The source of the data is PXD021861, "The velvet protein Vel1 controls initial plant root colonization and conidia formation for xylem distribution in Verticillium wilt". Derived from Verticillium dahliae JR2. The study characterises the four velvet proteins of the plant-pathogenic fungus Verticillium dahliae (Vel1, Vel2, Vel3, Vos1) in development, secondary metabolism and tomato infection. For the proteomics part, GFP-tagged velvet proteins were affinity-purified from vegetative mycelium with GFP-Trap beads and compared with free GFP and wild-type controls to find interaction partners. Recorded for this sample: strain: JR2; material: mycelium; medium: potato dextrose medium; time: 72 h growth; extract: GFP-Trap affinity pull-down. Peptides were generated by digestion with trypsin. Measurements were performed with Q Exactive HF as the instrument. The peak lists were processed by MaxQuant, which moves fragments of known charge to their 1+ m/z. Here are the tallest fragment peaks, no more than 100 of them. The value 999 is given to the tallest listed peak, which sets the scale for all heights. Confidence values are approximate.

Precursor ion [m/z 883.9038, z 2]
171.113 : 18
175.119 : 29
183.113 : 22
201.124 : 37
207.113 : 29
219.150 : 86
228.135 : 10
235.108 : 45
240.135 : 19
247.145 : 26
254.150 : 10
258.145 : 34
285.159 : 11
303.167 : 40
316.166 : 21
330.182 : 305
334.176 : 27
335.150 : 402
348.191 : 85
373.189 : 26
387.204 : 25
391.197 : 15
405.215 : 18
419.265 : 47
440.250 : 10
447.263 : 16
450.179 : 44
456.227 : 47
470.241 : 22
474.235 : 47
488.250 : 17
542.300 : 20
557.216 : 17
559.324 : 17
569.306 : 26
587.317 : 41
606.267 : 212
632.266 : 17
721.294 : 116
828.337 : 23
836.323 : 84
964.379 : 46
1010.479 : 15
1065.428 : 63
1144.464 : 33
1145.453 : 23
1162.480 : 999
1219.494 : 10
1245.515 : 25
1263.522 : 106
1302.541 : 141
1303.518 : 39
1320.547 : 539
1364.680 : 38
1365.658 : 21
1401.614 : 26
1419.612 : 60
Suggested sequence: LSFVGTPTQDDGVDC(cam)R
Assignment confidence: secure
Modified residues: carbamidomethylation on C15
Elemental formula: C73H115N21O28S
Theoretical neutral mass: 1765.7941 Da
Species: Verticillium dahliae
Observed mass: 1765.793 Da
Residues whose order the peaks leave open: L1-S2, G12-V13
Interpreted peaks: {"y1": 175.119, "b2-H2O": 183.113, "b2": 201.124, "internal SF-CO": 207.113, "internal FV-CO": 219.150, "internal SF": 235.108, "internal VGT-H2O": 240.135, "internal FV": 247.145, "internal VGT": 258.145, "internal SFV-H2O": 316.166, "b3-H2O": 330.182, "internal SFV": 334.176, "y2": 335.150, "b3": 348.191, "internal SFVG": 391.197, "internal FVGT": 405.215, "a4": 419.265, "b4": 447.263, "y3": 450.179, "internal PTQDD": 557.216, "b6-H2O": 587.317, "y5": 606.267, "y11++": 632.266, "y6": 721.294, "y7": 836.323, "y8": 964.379, "y9": 1065.428, "y10-H2O": 1144.464, "y10-NH3": 1145.453, "y10": 1162.480, "y11-H2O": 1245.515, "y11": 1263.522, "y12-H2O": 1302.541, "y12-NH3": 1303.518, "y12": 1320.547, "y13-H2O": 1401.614, "y13": 1419.612}